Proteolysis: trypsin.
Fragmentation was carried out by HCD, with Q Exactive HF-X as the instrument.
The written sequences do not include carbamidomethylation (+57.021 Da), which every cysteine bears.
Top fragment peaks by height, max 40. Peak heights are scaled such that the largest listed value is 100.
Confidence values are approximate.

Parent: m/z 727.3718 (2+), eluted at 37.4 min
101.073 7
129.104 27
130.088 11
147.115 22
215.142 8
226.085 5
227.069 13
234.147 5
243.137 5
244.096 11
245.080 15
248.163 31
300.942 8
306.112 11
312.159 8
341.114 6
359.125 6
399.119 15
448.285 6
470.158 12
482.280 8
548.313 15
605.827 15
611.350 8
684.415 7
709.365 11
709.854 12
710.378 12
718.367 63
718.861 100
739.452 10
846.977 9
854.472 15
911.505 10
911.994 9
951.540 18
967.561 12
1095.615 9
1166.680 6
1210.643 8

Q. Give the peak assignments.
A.
- 147.115: y1 +K
- 248.163: y2 +T
- 448.285: y4 +SI
- 611.350: y5 +Y
- 739.452: y6 +K
- 854.472: y7 +D
- 967.561: y8 +L
- 1095.615: y10 +GA
- 548.313: y10 2+
- 1210.643: y11 +N(+0.98)
- 605.827: y11 2+
- 244.096: b2 +QD
- 359.125: b3 +N(+0.98)
- 129.104: y1-H2O
- 130.088: y1-NH3
- 226.085: b2-H2O
- 227.069: b2-NH3
- 341.114: b3-H2O
- 399.119: b4-NH3
- 470.158: b5-NH3
- 101.073: a1
- 718.367: parent-H2O 2+
- 718.861: parent-NH3 2+
- 215.142: int. IT

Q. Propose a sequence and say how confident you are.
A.
1) QDN(+0.98)GALDKYSITK (99%)

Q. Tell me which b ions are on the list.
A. b2 and b3.

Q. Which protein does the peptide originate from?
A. DNA-directed RNA polymerase subunit beta (rpoB, A0AAW8RC42, Carnobacterium divergens), residues 701 to 713 (not unique: other genes encoding it, 1).

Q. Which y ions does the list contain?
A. y1, y2, y4, y5, y6, y7, y8, y10 and y11.